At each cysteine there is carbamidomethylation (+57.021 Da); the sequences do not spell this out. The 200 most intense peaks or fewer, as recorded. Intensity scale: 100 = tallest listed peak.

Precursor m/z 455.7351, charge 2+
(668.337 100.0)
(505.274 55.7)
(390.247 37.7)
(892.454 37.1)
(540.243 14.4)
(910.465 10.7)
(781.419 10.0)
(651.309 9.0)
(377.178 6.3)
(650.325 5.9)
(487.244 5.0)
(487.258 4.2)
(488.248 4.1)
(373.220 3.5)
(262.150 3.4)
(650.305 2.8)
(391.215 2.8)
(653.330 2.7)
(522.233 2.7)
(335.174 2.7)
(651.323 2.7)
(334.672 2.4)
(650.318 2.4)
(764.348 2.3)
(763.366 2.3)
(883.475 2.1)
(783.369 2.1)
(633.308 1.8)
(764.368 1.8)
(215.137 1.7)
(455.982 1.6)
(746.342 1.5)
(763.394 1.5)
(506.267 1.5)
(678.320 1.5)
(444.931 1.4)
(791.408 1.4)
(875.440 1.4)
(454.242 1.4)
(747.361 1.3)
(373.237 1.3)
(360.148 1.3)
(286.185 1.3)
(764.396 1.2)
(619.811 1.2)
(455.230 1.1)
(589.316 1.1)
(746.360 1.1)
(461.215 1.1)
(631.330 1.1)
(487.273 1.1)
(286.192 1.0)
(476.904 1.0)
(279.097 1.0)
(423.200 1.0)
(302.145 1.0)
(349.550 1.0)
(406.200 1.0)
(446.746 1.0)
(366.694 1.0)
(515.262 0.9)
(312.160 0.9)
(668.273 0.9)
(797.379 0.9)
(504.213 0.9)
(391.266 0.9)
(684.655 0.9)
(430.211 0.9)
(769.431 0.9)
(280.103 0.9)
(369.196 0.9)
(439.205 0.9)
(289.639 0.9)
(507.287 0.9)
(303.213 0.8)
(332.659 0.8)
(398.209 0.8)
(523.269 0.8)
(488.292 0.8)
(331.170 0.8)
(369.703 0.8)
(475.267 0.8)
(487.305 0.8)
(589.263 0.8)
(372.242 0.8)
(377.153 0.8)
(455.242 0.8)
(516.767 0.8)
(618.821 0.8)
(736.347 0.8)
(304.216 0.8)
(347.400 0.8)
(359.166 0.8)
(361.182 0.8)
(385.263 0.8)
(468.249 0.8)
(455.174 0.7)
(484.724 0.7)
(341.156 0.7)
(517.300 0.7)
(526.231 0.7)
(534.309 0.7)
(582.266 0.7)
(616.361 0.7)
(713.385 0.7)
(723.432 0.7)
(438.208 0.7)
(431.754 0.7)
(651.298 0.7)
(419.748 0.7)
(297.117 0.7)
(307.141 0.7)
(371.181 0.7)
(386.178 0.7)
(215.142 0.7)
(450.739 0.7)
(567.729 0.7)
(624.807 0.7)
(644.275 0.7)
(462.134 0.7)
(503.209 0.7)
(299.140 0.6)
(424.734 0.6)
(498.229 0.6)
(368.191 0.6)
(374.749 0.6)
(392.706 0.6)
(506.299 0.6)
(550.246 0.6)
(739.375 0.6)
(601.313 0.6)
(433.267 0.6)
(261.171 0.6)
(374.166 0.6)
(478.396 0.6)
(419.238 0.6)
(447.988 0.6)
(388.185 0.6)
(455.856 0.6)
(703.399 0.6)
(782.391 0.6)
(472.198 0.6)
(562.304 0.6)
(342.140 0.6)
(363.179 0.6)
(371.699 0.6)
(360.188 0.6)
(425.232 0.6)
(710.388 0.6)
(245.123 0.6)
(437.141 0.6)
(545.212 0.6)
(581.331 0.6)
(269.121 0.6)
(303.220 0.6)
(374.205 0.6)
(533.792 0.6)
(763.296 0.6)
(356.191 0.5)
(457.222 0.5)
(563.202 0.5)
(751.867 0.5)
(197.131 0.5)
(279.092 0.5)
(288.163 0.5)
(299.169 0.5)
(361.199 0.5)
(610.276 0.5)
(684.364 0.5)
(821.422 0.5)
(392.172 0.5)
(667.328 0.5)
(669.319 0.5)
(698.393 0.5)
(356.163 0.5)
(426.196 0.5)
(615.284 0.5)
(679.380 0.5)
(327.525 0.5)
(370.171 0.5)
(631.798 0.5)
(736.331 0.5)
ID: ELYDSRK
Confidence: confident
Modified residues: none
Precursor mass error: +0.1 ppm
Share of listed intensity explained: 56%
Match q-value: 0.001
From protein: Malonyl CoA-acyl carrier protein transacylase (fabD, A0A3M7TD08)
Residues the ladder does not order: R6-K7
Peak assignments: 668.337 = y5, 505.274 = y4, 390.247 = y3, 910.465 = precursor, 781.419 = y6, 651.309 = y5-NH3, 650.325 = y5-H2O, 487.258 = y4-H2O, 373.220 = y3-NH3, 391.215 = y6++, 522.233 = internal-YDSR, 651.323 = y5-H2O isotope, 334.672 = y5++, 215.137 = a2, 746.342 = b6-H2O, 286.185 = y2-NH3, 279.097 = internal-YD, 406.200 = b3, 303.213 = y2, 359.166 = internal-DSR, 341.156 = internal-DSR-H2O, 503.209 = b4-H2O, 374.166 = b6-NH3++, 388.185 = b3-H2O

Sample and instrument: The biological material was derived from Chryseobacterium nematophagum. Sample details: material: culture supernatant (secreted proteins); time: overnight culture; extract: TCA precipitation. The protease here was trypsin. What were the spectra measured on? timsTOF HT.